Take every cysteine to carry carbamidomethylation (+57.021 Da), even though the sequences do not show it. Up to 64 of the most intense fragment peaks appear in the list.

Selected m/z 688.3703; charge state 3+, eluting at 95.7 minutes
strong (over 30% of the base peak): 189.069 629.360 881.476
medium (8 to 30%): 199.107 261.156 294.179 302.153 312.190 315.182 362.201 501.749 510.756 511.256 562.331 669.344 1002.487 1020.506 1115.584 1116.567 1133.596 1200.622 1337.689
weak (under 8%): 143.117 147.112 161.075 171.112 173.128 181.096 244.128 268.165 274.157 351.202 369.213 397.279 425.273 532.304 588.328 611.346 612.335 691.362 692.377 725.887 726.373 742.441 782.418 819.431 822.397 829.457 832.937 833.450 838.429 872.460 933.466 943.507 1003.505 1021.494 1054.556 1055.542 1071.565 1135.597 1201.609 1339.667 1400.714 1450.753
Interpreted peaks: int. GI-CO 143.12 | y1 147.11 | a2 161.08 | int. GI 171.11 | int. PT-H2O 181.10 | b2 189.07 | int. PT 199.11 | y2-NH3 244.13 | y2 261.16 | int. GIP 268.17 | a3 274.16 | int. IPT-H2O 294.18 | b3 302.15 | int. IPT 312.19 | y6^2+ 315.18 | y3 362.20 | int. GIPT 369.21 | int. IPTI 425.27 | y5 532.30 | int. PTIIH 562.33 | y6-H2O 611.35 | y6-NH3 612.34 | y6 629.36 | y12^2+ 669.34 | y13^2+ 725.89 | y7 742.44 | y14^2+ 782.42 | y8 829.46 | y15^2+ 832.94 | y16-H2O^2+ 872.46 | y16^2+ 881.48 | y9 943.51 | y10-NH3 1054.56 | y10 1071.57 | y11 1200.62 | y12 1337.69 | y13 1450.75
Call: MGIPTIIHEQNSLPGITNK - 0.99
Modified residues: none
Elemental formula: C90H151N25O28S
Precursor error: +0.5 ppm
Explained intensity: 70%
Cleavages seen: 16 of 18
Protein: UDP-N-acetylglucosamine--N-acetylmuramyl-(pentapeptide) pyrophosphoryl-undecaprenol N-acetylglucosamine transferase (murG, A0ABM5LW61)
Location: 114-132
Observed mass: 2062.089 Da
Residues the ladder does not order: M1-G2, G15-I16

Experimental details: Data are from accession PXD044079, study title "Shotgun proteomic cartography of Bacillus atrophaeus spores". Species: Bacillus atrophaeus ATCC 9372. Experimental condition: strain: ATCC 9372; material: spores; extract: SDS-PAGE single band, trypsin digest. Protease used: trypsin. Data acquired on Q Exactive HF.